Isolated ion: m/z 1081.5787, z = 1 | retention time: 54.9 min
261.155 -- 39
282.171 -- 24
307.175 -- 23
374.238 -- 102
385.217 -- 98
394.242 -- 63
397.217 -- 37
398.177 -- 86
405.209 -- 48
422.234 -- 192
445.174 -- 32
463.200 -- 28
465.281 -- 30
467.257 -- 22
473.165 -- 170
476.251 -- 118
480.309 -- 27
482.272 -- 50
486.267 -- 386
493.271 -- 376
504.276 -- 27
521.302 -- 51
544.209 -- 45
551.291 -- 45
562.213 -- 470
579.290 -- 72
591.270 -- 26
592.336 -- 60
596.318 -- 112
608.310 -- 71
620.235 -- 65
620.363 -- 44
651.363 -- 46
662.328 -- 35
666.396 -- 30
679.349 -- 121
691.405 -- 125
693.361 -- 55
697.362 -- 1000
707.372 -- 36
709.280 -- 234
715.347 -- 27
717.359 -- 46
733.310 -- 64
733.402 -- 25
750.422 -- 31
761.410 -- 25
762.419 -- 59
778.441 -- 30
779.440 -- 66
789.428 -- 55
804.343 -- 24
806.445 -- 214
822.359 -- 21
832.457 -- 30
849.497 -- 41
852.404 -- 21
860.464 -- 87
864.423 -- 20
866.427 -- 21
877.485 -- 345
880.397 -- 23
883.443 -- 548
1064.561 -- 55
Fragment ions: y4 486.267; y6 +PN 697.362; y7 +W 883.443; b3 +VVW 385.217; b4 +P 482.272; b5 +N 596.318; b6 +P 693.361; b7 +L 806.445; b8 +A 877.485; y7-NH3 866.427; b5-NH3 579.290; b7-NH3 789.428; b8-NH3 860.464; a8 849.497; p-NH3 1064.561; internal-WPN 398.177; internal-PNPL 422.234; internal-PNPLA 493.271
Putative peptide: VVWPNPLAW
ID confidence: high
Precursor mass error: -3.9 ppm | Bond coverage: 7 of 8 | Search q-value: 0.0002 | Protein: Melanoma-associated antigen D1 (MAGED1, Q9Y5V3) | Taxon: Homo sapiens | Order not fixed by the main ion series: none

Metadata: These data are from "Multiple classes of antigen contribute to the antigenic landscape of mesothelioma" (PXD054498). Source species: Homo sapiens. The sample: material: pleural effusion cells; clinical group: epithelioid malignant pleural mesothelioma; extract: HLA class I peptides (W6/32 immunoprecipitation). A protease was not used on the sample before the peptides were measured. Data acquired on Bruker Daltonics timsTOF series.